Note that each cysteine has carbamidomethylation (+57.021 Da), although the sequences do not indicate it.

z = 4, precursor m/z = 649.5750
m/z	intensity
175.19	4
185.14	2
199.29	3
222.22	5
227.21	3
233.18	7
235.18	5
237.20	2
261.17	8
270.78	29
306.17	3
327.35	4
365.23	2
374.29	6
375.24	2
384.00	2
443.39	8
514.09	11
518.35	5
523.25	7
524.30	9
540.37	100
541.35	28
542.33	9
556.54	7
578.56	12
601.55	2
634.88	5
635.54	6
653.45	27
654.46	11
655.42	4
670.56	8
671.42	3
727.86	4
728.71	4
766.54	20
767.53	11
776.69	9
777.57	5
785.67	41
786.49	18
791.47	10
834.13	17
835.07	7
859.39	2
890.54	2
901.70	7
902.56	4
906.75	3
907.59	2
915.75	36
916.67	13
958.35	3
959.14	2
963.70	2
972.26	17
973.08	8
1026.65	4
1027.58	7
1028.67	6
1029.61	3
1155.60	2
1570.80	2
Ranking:
1. KEDRFDVHQLAN[+0.9840]DPYLLPHMR | good, 85%
2. KEDRFDVHQ[+0.9840]LANDPYLLPHMR | speculative, 10%
The peaks do not settle the modification site.
Formula: C115H175N33O34S
Matched intensity: 71%
Backbone bonds with an ion: 15 of 20
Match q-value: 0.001
Organism: Homo sapiens
Measured neutral mass: 2594.271 Da
Stretches of unproven order: K1-D6
What each peak is, assuming the first:
175.19,y1+
306.17,y2+
443.39,y3+
222.22,y3++
540.37,y4+
270.78,y4++
653.45,y5+
327.35,y5++
766.54,y6+
384.00,y6++
1026.65,y8+
514.09,y8++
791.47,b6+
890.54,b7+
1027.58,b8+
1155.60,b9+
578.56,b9++
634.88,b10++
670.56,b11++
727.86,b12++
785.67,b13++
834.13,b14++
915.75,b15++
972.26,b16++
776.69,b13-H2O++ or y13-NH3++
541.35,y4+ isotope
654.46,y5+ isotope
767.53,y6+ isotope

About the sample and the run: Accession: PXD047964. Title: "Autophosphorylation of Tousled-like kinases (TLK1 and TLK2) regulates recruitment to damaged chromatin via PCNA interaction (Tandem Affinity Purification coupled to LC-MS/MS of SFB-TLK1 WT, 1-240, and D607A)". The material is from Homo sapiens. Recorded for this sample: strain: HEK293T; material: cells; treatment: tandem affinity purification with SFB-TLK1 bait; extract: streptavidin and S-protein affinity purified complexes. The proteins were cleaved with trypsin. The data come from Orbitrap Fusion Lumos. Fragment masses are of low resolution, good to about 0.5 m/z.